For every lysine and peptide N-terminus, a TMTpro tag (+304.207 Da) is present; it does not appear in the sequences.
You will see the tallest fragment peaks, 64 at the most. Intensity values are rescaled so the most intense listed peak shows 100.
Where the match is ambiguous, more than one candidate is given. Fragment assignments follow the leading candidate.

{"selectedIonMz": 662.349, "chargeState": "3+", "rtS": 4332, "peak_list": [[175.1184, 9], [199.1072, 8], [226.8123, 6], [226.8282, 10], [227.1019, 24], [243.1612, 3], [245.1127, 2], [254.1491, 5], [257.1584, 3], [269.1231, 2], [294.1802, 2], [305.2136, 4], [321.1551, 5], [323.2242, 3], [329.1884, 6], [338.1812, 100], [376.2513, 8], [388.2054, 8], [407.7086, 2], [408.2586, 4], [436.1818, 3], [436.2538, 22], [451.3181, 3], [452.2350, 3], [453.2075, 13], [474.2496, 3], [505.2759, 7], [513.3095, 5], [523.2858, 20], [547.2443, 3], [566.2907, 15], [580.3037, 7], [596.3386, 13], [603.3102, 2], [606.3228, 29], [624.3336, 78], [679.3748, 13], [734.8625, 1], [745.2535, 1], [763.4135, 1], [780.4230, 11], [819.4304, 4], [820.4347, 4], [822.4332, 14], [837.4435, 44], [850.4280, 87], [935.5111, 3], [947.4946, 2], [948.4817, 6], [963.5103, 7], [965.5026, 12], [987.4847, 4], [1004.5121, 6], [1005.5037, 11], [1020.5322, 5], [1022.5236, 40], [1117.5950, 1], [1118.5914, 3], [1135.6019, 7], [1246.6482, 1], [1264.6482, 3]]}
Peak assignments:
175.12	y1
338.18	y2
453.21	y3
566.29	y4
679.37	y5
780.42	y6
837.44	y7
965.50	y8
1022.52	y9
1135.60	y10
1264.65	y11
436.25	b1
523.29	b2
624.33	b3
850.43	b5
963.51	b6
1020.53	b7
321.16	y2-NH3
436.18	y3-NH3
819.43	y7-H2O
947.49	y8-H2O
948.48	y8-NH3
474.25	y8-H2O++
1004.51	y9-H2O
1005.50	y9-NH3
1117.60	y10-H2O
1246.65	y11-H2O
505.28	b2-H2O
606.32	b3-H2O
408.26	a1
596.34	a3
822.43	a5
935.51	a6
199.11	int(TP)
227.10	int(PE)
305.21	intact tag
820.43	y7-H2O isotope
Proposed peptide: MSTPEIGQGTLIDYR - 99%
PTMs: only the fixed ones
Elemental formula: C80[13C]7H142N20[15N]2O28S
Calculated monoisotopic mass: 1984.0260 Da
Intensity explained: 87%
Backbone bonds with an ion: 14 of 14
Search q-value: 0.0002
From protein: Cell division inhibitor SULA (sulA, Q6ML18)
Location: 344-358
Species: Bdellovibrio bacteriovorus
Precursor neutral mass: 1984.025 Da

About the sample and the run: This sample is of Bdellovibrio bacteriovorus HD100 origin. Experimental condition: strain: HD100 and K-12 MG1655; material: cell pellet; genotype: wild type; medium: Ca/HEPES buffer. Proteolysis was carried out with trypsin. For these measurements the instrument was Orbitrap Fusion Lumos.